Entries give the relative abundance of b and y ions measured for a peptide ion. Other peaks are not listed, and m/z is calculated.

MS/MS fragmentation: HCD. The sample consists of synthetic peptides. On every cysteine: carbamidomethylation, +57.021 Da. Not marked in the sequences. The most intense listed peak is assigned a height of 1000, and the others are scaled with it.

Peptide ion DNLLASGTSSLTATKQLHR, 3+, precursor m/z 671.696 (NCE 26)
175.119[20] = y1
230.077[330] = b2
343.161[310] = b3
456.245[90] = b4
527.282[40] = b5
614.314[10] = b6
621.352[20] = y11(2+)
700.386[170] = y13(2+)
743.902[480] = y14(2+)
779.421[1000] = y15(2+)
835.963[600] = y16(2+)
892.505[100] = y17(2+)
954.548[30] = y8

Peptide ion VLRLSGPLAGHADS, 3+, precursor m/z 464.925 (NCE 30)
106.050[50] = y1
213.160[20] = b2
221.077[10] = y2
279.119[30] = y6(2+)
313.703[30] = b6(2+)
362.229[170] = b7(2+)
369.261[40] = b3
384.188[140] = y8(2+)
429.173[90] = y4
486.194[170] = y5
551.330[10] = b11(2+)
557.231[440] = y6
569.377[50] = b5
586.849[10] = b12(2+)
590.807[90] = y12(2+)
626.398[1000] = b6
644.362[50] = b13(2+)
647.349[140] = y13(2+)
670.315[210] = y7
723.451[10] = b7
767.368[20] = y8
836.535[60] = b8
964.594[20] = b10

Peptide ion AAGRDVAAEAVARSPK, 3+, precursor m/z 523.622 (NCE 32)
143.081[110] = b2
147.113[100] = y1
244.166[120] = y2
279.672[30] = y5(2+)
285.653[60] = b6(2+)
321.172[160] = b7(2+)
329.206[230] = y6(2+)
331.198[60] = y3
356.690[120] = b8(2+)
364.724[420] = y7(2+)
421.212[380] = b9(2+)
429.246[190] = y8(2+)
456.730[130] = b10(2+)
464.764[150] = y9(2+)
471.231[80] = b5
487.299[130] = y4
500.283[70] = y10(2+)
506.265[20] = b11(2+)
549.817[50] = y11(2+)
558.336[1000] = y5
570.299[280] = b6
607.330[40] = y12(2+)
619.834[150] = b13(2+)
641.337[760] = b7
657.404[730] = y6
663.350[340] = b14(2+)
711.876[50] = b15(2+)
712.374[820] = b8
713.892[120] = y14(2+)
728.441[760] = y7
749.410[100] = y15(2+)
841.416[600] = b9
857.484[280] = y8
912.453[480] = b10
928.521[150] = y9
999.558[40] = y10
1011.522[20] = b11

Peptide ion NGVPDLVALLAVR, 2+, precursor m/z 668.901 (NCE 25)
172.072[200] = b2
271.140[660] = b3
345.224[20] = y3
458.309[20] = y4
533.835[390] = y10(2+)
571.393[20] = y5
583.369[20] = y11(2+)
642.430[70] = y6
741.498[40] = y7
854.582[20] = y8
969.609[10] = y9
1066.662[1000] = y10

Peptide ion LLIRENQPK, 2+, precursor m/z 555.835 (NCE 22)
147.113[50] = y1
227.175[130] = b2
244.166[1000] = y2
372.224[30] = y3
434.256[150] = b7(2+)
442.751[150] = y7(2+)
482.782[60] = b8(2+)
486.267[300] = y4
499.293[110] = y8(2+)
625.403[230] = b5
739.446[90] = b6
771.411[30] = y6
867.505[950] = b7
884.495[90] = y7

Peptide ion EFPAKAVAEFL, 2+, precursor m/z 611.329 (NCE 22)
132.102[110] = y1
277.118[250] = b2
279.170[430] = y2
407.727[90] = b8(2+)
408.213[50] = y3
472.248[40] = b9(2+)
473.274[1000] = y9(2+)
479.250[70] = y4
545.782[90] = b10(2+)
546.808[20] = y10(2+)
578.318[10] = y5
649.356[20] = y6
743.409[50] = b7
777.451[20] = y7
814.446[130] = b8
848.488[30] = y8
943.488[220] = b9
945.540[540] = y9
1090.557[60] = b10

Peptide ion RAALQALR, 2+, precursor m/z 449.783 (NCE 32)
175.119[1000] = y1
270.666[70] = b5(2+)
288.203[30] = y2
299.183[50] = b3
306.185[50] = b6(2+)
359.240[30] = y3
412.267[160] = b4
487.299[60] = y4
540.325[300] = b5
600.383[140] = y5
611.362[560] = b6
671.420[270] = y6
724.446[270] = b7
742.457[580] = y7

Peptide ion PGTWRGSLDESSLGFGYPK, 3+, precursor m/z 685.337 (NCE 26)
147.113[333] = y1
244.166[500] = y2
485.741[333] = b9(2+)
550.262[333] = b10(2+)
593.778[333] = b11(2+)
600.283[333] = y11(2+)
637.294[167] = b12(2+)
668.340[1000] = y6
781.424[333] = y7
855.447[333] = b8
868.456[333] = y8
955.488[333] = y9
970.474[167] = b9
978.976[333] = y18(2+)

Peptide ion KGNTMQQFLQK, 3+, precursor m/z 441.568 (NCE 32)
147.113[444] = y1
186.124[74] = b2
266.631[25] = b5(2+)
275.171[506] = y2
300.167[259] = b3
330.660[62] = b6(2+)
388.255[568] = y3
394.690[25] = b7(2+)
401.214[1000] = b4
468.224[12] = b8(2+)
532.255[605] = b5
535.324[654] = y4
660.313[247] = b6
663.382[247] = y5
788.372[111] = b7
791.441[161] = y6
935.440[37] = b8

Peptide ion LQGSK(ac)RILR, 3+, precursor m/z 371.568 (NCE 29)
175.119[150] = y1
242.150[50] = b2
279.198[20] = y4(2+)
288.203[40] = y2
401.287[50] = y3
407.767[40] = y6(2+)
436.277[1000] = y7(2+)
500.307[840] = y8(2+)
825.494[20] = b7

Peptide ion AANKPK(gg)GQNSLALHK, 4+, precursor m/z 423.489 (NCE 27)
143.081[380] = b2
147.113[140] = y1
234.650[50] = y4(2+)
257.124[40] = b3
284.172[300] = y2
291.192[30] = y5(2+)
334.708[60] = y6(2+)
370.860[30] = b10(3+)
391.730[50] = y7(2+)
397.256[180] = y3
436.246[70] = y11(3+)
455.249[60] = b8(2+)
468.293[1000] = y4
478.944[100] = y12(3+)
482.272[30] = b5
484.270[60] = y9(2+)
512.270[80] = b9(2+)
516.958[490] = y13(3+)
540.637[410] = y14(3+)
555.786[100] = b10(2+)
581.377[380] = y5
605.339[30] = y10(2+)
653.865[910] = y11(2+)
668.409[240] = y6
717.912[180] = y12(2+)
724.410[30] = b6
774.934[30] = y13(2+)
782.452[180] = y7
910.510[40] = y8
967.532[60] = y9